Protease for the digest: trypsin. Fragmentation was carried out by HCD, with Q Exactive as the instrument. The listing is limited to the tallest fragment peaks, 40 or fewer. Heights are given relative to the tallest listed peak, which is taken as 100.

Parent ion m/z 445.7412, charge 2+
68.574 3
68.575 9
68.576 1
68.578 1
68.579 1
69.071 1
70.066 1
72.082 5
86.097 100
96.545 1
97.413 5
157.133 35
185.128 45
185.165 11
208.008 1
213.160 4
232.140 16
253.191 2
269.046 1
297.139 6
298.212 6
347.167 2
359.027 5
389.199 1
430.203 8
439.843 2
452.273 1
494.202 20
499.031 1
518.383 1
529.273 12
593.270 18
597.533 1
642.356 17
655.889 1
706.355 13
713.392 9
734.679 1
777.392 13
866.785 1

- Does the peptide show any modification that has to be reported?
  Yes. On the peptide: oxidation on M5.

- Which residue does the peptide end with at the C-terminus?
  Arginine (R)

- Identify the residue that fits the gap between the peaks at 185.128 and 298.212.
  The observed gap, 113.084, agrees with the residue mass of leucine or isoleucine (L/I), 113.084.

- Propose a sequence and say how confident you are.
  - IALVM[+15.9949]DGR | 0.99

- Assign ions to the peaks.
  232.14	y2
347.17	y3
494.20	y4
593.27	y5
297.14	y5^2
706.36	y6
777.39	y7
389.20	y7^2
185.13	b2
298.21	b3
430.20	y4-CH4SO
529.27	y5-CH4SO
642.36	y6-CH4SO
713.39	y7-CH4SO
157.13	a2
185.17	internal LV-CO
213.16	internal LV
72.08	V immonium
86.10	L/I immonium

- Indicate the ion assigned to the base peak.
  m/z 86.097: L/I immonium, the immonium ion of leucine or isoleucine.